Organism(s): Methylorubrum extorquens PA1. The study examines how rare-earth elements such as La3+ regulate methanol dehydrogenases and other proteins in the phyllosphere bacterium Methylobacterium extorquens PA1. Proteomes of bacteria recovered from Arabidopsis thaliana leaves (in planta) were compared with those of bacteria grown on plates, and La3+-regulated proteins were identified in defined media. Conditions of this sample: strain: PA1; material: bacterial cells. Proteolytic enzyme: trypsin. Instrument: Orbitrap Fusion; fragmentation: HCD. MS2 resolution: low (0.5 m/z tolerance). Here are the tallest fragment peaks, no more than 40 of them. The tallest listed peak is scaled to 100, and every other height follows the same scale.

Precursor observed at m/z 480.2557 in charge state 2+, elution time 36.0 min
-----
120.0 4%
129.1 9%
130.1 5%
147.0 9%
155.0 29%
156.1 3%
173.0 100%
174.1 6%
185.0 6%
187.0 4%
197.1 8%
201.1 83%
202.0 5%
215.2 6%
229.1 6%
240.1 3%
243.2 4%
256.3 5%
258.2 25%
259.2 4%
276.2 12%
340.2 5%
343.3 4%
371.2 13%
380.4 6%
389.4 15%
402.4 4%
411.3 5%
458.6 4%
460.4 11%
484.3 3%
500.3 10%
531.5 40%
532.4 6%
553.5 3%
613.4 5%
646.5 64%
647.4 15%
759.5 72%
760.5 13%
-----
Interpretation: AEIDAALEK
Confidence in the match: confident, 99%
Modified residues: none | Chemical formula: C41H70N10O16 | Theoretical neutral mass: 958.4971 Da | Mass error: -0.3 ppm | Bonds covered: 7 of 8
Marked peaks:
-----
120.0 4% <?>
129.1 9% <y1-H2O>
130.1 5% <?>
147.0 9% <y1>
155.0 29% <?>
156.1 3% <?>
173.0 100% <a2>
174.1 6% <?>
185.0 6% <?>
187.0 4% <?>
197.1 8% <?>
201.1 83% <b2>
202.0 5% <?>
215.2 6% <?>
229.1 6% <?>
240.1 3% <?>
243.2 4% <?>
256.3 5% <?>
258.2 25% <y2-H2O>
259.2 4% <?>
276.2 12% <y2>
340.2 5% <?>
343.3 4% <?>
371.2 13% <y3-H2O or y7-H2O++>
380.4 6% <y7++>
389.4 15% <y3>
402.4 4% <?>
411.3 5% <b4-H2O>
458.6 4% <?>
460.4 11% <y4>
484.3 3% <?>
500.3 10% <b5>
531.5 40% <y5>
532.4 6% <y5 iso1>
553.5 3% <b6-H2O>
613.4 5% <?>
646.5 64% <y6>
647.4 15% <y6 iso1>
759.5 72% <y7>
760.5 13% <y7 iso1>
-----